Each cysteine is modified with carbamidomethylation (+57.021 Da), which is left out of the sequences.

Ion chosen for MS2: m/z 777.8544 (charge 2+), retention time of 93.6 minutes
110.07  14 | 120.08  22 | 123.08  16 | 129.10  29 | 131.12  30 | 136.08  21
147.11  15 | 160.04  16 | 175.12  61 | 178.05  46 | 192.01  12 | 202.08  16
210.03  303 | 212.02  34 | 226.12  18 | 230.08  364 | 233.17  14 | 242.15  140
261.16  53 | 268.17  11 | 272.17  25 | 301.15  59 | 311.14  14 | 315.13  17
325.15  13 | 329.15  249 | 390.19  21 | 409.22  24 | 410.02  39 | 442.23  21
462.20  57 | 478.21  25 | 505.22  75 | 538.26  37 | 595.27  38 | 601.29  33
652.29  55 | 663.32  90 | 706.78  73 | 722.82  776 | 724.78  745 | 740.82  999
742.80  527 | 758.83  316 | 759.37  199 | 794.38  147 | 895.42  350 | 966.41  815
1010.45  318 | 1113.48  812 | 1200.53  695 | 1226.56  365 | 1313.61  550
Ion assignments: 147.11 -> y1, 261.16 -> y2, 390.19 -> y3, 505.22 -> y4, 652.29 -> y5, 966.41 -> y8, 1113.48 -> y9, 1226.56 -> y10, 663.32 -> y11++, 230.08 -> b2, 329.15 -> b3, 442.23 -> b4, 129.10 -> y1-H2O, 311.14 -> b3-H2O, 202.08 -> a2, 301.15 -> a3, 315.13 -> internal GEQ, 462.20 -> internal FGEQ, 120.08 -> imm F
Ranked matches:
  DNVLFGEQFDENK - 99%
Chemical formula: C68H99N17O25
Calculated mass: 1553.6998 Da
Precursor error: -3.6 ppm
Share of listed intensity explained: 32%
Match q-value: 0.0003
Order not fixed by the main ion series: D1-N2, G6-Q8

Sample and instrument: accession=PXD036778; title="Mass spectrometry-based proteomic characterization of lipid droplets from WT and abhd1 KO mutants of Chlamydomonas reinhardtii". Derived from Chlamydomonas reinhardtii. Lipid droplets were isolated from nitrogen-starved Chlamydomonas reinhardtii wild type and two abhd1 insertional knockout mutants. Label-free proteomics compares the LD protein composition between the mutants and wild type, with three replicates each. Experimental condition: material: isolated lipid droplets; treatment: nitrogen starvation; genotype: wild type. Proteins were digested with trypsin. Note that the instrument was Q Exactive HF.